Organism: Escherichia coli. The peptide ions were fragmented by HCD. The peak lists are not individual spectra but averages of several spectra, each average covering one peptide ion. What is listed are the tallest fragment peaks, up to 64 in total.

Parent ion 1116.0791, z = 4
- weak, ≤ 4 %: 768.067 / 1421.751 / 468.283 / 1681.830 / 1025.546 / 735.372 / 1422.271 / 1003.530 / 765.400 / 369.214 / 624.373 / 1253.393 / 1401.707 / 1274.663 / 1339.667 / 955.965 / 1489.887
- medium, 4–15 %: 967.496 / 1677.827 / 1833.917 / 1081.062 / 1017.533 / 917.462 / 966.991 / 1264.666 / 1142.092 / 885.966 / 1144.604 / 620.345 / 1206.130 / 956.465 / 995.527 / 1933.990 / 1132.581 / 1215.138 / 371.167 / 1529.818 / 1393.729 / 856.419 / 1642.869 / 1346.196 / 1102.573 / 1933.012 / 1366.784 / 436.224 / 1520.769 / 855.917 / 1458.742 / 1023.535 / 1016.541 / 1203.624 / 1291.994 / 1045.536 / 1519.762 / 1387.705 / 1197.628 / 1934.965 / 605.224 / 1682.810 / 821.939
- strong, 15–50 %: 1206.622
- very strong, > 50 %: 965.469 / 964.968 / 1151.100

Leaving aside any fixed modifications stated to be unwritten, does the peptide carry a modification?
None.

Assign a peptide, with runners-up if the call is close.
MTQDELKKAVGWAALQYVQPGTIVGVGTGSTAAHFIDALGTMK, 99%

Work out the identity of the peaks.
y4	436.224
y6	620.345
y7	735.372
y9	995.527
y10	1132.581
y11	1203.624
y12	1274.663
y15	1519.762
y17	1677.827
y19	1833.917
y19++	917.462
y20++	966.991
y21++	1023.535
y23++	1102.573
y24++	1151.100
y25++	1215.138
y26++	1264.666
y27++	1346.196
y31+++	1025.546
b5	605.224
b9	1045.536
b10	1144.604
b12	1387.705
b13	1458.742
b14++	765.400
b15	1642.869
b15++	821.939
b16++	885.966
b17	1933.990
b17++	967.496
b19++	1081.062
y24-H2O++	1142.092
y25-H2O++	1206.130
y25-NH3++	1206.622
y28-NH3++	1401.707
a9	1017.533
int PGTI	369.214
int PGTIV	468.283
y15 isotope	1520.769
b17 isotope	1934.965

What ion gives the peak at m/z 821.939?
What appears at m/z 821.939 is b15++, namely the first 15 residues (MTQDELKKAVGWAAL), charge 2+.